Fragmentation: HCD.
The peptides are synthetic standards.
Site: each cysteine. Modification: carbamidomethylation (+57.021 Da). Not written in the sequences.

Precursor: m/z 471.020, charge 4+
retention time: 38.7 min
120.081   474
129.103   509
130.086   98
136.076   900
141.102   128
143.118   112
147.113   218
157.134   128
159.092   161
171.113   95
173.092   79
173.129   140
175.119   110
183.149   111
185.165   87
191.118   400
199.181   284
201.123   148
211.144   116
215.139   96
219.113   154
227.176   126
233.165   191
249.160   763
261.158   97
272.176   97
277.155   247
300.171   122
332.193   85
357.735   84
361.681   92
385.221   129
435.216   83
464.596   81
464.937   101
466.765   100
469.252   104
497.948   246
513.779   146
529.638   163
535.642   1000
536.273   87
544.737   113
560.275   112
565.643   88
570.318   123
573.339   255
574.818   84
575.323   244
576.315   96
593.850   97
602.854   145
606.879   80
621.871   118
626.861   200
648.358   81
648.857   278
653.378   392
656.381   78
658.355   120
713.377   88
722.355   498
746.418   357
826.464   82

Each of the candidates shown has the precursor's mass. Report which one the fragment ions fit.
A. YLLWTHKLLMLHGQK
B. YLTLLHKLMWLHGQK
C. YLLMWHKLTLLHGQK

Select A (YLLWTHKLLMLHGQK).

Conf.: 0.99
Ions assigned: y1-H2O 129.103, y1-NH3 130.086, immonium Y 136.076, y1 147.113, immonium W 159.092, int. LL-CO 199.181, int. LL 227.176, a2 249.160, int. LW-CO 272.176, b2 277.155, int. LW 300.171, y3 332.193, parent-NH3^4 466.765, y4 469.252, y12^3 497.948, y13^3 535.642, y14^3 573.339, b4 576.315, y10^2 602.854, y11^2 653.378, y6 713.377, y12^2 746.418, y7 826.464